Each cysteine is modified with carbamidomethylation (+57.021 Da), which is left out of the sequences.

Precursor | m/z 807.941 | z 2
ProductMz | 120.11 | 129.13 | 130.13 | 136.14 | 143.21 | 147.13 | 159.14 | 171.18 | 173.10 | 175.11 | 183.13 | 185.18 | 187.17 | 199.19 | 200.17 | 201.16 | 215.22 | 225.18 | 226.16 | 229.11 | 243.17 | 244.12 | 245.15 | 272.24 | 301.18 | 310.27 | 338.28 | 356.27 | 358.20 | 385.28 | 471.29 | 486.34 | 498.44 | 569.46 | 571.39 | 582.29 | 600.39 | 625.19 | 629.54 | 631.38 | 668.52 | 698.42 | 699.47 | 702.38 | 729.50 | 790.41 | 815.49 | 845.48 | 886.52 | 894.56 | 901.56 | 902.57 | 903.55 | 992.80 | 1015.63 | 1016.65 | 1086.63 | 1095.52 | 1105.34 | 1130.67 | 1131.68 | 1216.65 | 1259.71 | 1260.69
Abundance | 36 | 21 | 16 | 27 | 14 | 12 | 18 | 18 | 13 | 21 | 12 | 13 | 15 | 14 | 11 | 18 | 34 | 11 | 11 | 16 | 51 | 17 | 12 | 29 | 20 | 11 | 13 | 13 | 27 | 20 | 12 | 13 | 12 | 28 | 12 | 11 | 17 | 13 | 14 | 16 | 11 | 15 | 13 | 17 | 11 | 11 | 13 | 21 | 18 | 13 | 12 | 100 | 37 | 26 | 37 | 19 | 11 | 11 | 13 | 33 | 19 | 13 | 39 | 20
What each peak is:
m/z 120.11: imm F
m/z 175.11: y1
m/z 215.22: a2
m/z 225.18: b2-H2O
m/z 243.17: b2
m/z 272.24: y2
m/z 338.28: b3-H2O
m/z 356.27: b3
m/z 385.28: y3
m/z 498.44: y4
m/z 569.46: y5
m/z 582.29: b5-H2O
m/z 600.39: b5
m/z 698.42: y6
m/z 845.48: y7
m/z 902.57: y8
m/z 903.55: y8 iso1
m/z 1015.63: y9
m/z 1016.65: y9 iso1
m/z 1130.67: y10
m/z 1131.68: y10 iso1
m/z 1259.71: y11
m/z 1260.69: y11 iso1
Potential peptides:
- EIIEDIGFEAILPR (secure)
Modified residues: none
Chemical formula: C74H119N17O23
Calculated mass: 1613.8665 Da
Intensity explained: 51%
Bonds covered: 12 of 13
Source protein: P-type Cu(+) transporter (A0A913YQL3)
Location: 186-199

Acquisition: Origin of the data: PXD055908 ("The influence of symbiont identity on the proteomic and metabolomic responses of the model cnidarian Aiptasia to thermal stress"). Sample species: Exaiptasia diaphana. Sample details: material: host tissue fraction (symbionts removed). The digest was prepared with trypsin. Mass spectrometer Orbitrap Fusion Lumos, fragmentation HCD. Fragments were measured at unit resolution, so match them within 0.5 m/z.